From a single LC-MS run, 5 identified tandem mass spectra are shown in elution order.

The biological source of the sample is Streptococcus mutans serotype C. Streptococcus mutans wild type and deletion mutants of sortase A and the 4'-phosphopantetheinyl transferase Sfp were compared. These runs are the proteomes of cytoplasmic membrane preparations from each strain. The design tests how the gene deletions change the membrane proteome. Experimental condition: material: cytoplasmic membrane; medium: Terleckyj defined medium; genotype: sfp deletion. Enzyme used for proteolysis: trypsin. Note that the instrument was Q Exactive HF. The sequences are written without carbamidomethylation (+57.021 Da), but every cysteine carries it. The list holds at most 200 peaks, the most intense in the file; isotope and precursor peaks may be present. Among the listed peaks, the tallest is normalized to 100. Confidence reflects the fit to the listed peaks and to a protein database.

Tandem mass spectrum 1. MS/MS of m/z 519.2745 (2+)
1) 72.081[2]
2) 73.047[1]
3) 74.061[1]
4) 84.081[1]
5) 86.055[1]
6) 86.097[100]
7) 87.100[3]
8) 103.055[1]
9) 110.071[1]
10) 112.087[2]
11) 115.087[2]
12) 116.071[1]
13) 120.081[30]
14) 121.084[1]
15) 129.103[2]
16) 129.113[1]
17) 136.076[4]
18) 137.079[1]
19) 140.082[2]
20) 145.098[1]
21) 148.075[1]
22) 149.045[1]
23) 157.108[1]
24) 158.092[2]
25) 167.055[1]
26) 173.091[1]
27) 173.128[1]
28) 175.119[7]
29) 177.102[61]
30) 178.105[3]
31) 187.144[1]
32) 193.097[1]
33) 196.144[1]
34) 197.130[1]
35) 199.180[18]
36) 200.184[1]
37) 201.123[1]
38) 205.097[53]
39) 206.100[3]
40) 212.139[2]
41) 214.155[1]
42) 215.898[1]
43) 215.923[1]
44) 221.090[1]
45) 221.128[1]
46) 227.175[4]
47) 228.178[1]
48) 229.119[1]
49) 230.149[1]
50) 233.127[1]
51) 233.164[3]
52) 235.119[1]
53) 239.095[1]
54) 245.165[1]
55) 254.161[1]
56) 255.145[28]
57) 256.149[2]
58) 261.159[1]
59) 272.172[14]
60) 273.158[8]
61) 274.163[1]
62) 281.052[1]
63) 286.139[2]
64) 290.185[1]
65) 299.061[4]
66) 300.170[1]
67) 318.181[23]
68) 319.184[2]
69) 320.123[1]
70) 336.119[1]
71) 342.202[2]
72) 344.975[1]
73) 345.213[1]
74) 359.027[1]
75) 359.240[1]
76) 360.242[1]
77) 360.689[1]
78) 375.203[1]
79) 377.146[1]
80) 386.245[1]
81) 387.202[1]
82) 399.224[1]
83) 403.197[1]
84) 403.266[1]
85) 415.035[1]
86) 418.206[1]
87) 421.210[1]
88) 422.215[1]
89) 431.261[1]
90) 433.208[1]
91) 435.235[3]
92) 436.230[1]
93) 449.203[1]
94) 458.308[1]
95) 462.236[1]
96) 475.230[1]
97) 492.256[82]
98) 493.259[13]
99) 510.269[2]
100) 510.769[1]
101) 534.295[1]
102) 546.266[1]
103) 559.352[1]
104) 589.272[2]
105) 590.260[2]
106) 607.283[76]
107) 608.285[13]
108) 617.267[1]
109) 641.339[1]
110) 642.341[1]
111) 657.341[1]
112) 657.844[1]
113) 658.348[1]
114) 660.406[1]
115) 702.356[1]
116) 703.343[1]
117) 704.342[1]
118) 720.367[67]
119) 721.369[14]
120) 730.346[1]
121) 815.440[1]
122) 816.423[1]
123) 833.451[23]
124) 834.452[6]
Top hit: GFLLDGYPR [0.99]
Calculated monoisotopic mass: 1036.5342 Da
Error: +0.3 ppm
From protein: Adenylate kinase (adk, Q8DS33)
Species: Streptococcus mutans
Order taken from the database: G1-F2
Peaks accounted for:
- 175.119: y1+
- 272.172: y2+
- 435.235: y3+
- 492.256: y4+
- 607.283: y5+
- 720.367: y6+
- 360.689: y6++
- 833.451: y7+
- 205.097: b2+
- 318.181: b3+
- 431.261: b4+
- 157.108: y1-H2O+
- 158.092: y1-NH3+
- 254.161: y2-H2O+
- 255.145: y2-NH3+
- 418.206: y3-NH3+
- 475.230: y4-NH3+
- 589.272: y5-H2O+
- 590.260: y5-NH3+
- 702.356: y6-H2O+
- 703.343: y6-NH3+
- 815.440: y7-H2O+
- 816.423: y7-NH3+
- 300.170: b3-H2O+
- 177.102: a2+
- 290.185: a3+
- 510.269: parent-H2O++
- 193.097: int. GY-CO
- 199.180: int. LL-CO
- 201.123: int. LD-CO
- 221.090: int. GY
- 227.175: int. LL
- 229.119: int. LD
- 233.164: int. FL-CO
- 261.159: int. FL
- 286.139: int. LDG
- 336.119: int. DGY
- 342.202: int. LLD
- 399.224: int. LLDG
- 449.203: int. LDGY
- 86.097: imm L/I
- 112.087: imm R-NH3
- 120.081: imm F
- 129.113: imm R
- 136.076: imm Y
- 87.100: imm L/I iso1
- 121.084: imm F iso1
- 137.079: imm Y iso1
- 178.105: a2+ iso1
- 200.184: int. LL-CO iso1
- 206.100: b2+ iso1
- 228.178: int. LL iso1
- 256.149: y2-NH3+ iso1
- 319.184: b3+ iso1
- 493.259: y4+ iso1
- 510.769: parent-H2O++ iso1
- 608.285: y5+ iso1
- 704.342: y6-NH3+ iso1
- 721.369: y6+ iso1
- 834.452: y7+ iso1
Looks chimeric with: SKPHVNIGTIGHVDHGKTTLTAAITTVLAR (6+), giving y3+ 359.240, y4+ 458.308, y5+ 559.352, y6+ 660.406

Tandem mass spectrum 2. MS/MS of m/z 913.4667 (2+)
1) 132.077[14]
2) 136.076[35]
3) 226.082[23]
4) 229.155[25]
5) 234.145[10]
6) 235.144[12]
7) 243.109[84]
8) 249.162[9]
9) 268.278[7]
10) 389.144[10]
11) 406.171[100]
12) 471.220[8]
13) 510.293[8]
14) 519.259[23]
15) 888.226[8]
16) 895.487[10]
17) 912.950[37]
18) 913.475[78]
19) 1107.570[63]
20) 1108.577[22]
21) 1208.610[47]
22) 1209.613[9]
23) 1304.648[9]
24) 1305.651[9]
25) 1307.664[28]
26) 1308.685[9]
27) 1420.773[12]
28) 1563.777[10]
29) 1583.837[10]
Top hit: NQYIVTPDNGTLSYIK [0.90]
Calculated monoisotopic mass: 1824.9258 Da
Error: -3.8 ppm
Order taken from the database: N1-Q2, P7-D8, N9-L12, S13-K16
Peaks accounted for:
- 510.293: y4+
- 895.487: y8+
- 1107.570: y10+
- 1208.610: y11+
- 1307.664: y12+
- 1420.773: y13+
- 1583.837: y14+
- 243.109: b2+
- 406.171: b3+
- 519.259: b4+
- 226.082: b2-NH3+
- 389.144: b3-NH3+
- 913.475: parent++
- 136.076: imm Y
- 1108.577: y10+ iso1
- 1209.613: y11+ iso1

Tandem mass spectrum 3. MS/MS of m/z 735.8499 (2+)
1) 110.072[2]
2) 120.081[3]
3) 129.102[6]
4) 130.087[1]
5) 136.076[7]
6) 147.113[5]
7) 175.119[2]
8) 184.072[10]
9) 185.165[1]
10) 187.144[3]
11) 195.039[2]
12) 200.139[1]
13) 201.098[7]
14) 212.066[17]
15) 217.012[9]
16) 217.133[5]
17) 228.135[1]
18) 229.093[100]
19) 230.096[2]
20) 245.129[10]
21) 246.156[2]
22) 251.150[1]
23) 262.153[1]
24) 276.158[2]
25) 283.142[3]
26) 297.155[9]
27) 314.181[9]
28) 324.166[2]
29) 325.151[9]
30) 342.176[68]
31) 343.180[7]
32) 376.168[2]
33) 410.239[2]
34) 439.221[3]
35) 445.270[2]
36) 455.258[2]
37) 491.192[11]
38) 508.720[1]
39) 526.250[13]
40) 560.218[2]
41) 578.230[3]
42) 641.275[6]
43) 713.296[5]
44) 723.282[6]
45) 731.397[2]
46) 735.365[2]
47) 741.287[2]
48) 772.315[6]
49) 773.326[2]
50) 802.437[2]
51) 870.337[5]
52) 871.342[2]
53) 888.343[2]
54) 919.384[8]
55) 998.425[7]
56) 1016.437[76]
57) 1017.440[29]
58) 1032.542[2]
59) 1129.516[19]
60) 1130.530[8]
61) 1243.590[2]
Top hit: NNIIPFMDSYEK [0.99]
Calculated monoisotopic mass: 1469.6861 Da
Error: -0.6 ppm
Order taken from the database: none
Peaks accounted for:
- 147.113: y1+
- 276.158: y2+
- 439.221: y3+
- 526.250: y4+
- 641.275: y5+
- 772.315: y6+
- 919.384: y7+
- 1016.437: y8+
- 508.720: y8++
- 1129.516: y9+
- 229.093: b2+
- 342.176: b3+
- 455.258: b4+
- 129.102: y1-H2O+
- 130.087: y1-NH3+
- 998.425: y8-H2O+
- 212.066: b2-NH3+
- 324.166: b3-H2O+
- 325.151: b3-NH3+
- 201.098: a2+
- 314.181: a3+
- 200.139: int. NI-CO
- 217.133: int. PF-CO
- 228.135: int. NI
- 245.129: int. PF
- 376.168: int. PFM
- 491.192: int. PFMD
- 578.230: int. PFMDS
- 741.287: int. PFMDSY
- 120.081: imm F
- 136.076: imm Y
- 230.096: b2+ iso1
- 343.180: b3+ iso1
- 1017.440: y8+ iso1

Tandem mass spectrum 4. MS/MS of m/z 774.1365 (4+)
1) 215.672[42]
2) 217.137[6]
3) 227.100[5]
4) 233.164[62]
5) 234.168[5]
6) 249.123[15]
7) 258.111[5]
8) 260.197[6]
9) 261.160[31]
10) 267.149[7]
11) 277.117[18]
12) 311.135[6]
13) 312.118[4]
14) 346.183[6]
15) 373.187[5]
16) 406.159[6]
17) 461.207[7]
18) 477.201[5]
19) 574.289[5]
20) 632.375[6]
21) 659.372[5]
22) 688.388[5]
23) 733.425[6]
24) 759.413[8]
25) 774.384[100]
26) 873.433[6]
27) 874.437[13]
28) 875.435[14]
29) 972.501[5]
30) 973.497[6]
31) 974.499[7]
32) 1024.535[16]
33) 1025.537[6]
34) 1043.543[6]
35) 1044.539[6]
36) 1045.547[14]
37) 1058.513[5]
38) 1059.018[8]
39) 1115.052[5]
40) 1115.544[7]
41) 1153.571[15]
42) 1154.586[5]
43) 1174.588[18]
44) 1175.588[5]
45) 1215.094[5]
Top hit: IFFEEAQLDDKGNASFKEYQTGPFALK [0.90]
Calculated monoisotopic mass: 3092.5131 Da
Error: +1.2 ppm
From protein: Hydroxymethylglutaryl-CoA synthase (IGS65_003480, A0AAX1K430)
Species: Streptococcus mutans
Order taken from the database: I1-F2, F3-Q7, D9-K17, Y19-Q20, G22-A25, L26-K27
Peaks accounted for:
- 260.197: y2+
- 632.375: y6+
- 733.425: y7+
- 1024.535: y9+
- 1153.571: y10+
- 1058.513: y19++
- 1115.052: y20++
- 261.160: b2+
- 233.164: a2+
- 406.159: int. FEE
- 234.168: a2+ iso1
- 1025.537: y9+ iso1
- 1059.018: y19++ iso1
- 1115.544: y20++ iso1
Looks chimeric with: MLQEAVDALIDNGR (2+), giving y3+ 346.183, b3+ 373.187, y4+ 461.207, y5+ 574.289, y8+ 873.433, y9+ 972.501, y10+ 1043.543

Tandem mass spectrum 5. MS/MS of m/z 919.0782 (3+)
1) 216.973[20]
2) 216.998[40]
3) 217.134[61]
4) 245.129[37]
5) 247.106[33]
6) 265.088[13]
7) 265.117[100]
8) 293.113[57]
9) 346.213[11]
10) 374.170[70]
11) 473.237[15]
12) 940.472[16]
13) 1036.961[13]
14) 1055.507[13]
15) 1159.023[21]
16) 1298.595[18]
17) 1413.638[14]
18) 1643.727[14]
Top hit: EYFPFEVAETEDGWDHSLEQAQK [0.90]
Calculated monoisotopic mass: 2754.2086 Da
Error: +1.5 ppm
From protein: DUF664 domain-containing protein (IGS65_000680, A0AAX1K2N7)
Species: Streptococcus mutans
Order taken from the database: E1-Y2, F3-E9, T10-E11, G13-W14, H16-Q20, A21-K23
Peaks accounted for:
- 346.213: y3+
- 940.472: y8+
- 1055.507: y9+
- 1298.595: y11+
- 1413.638: y12+
- 1643.727: y14+
- 293.113: b2+
- 265.117: a2+
- 217.134: int. FP-CO
- 245.129: int. FP
- 374.170: int. PFE
- 473.237: int. PFEV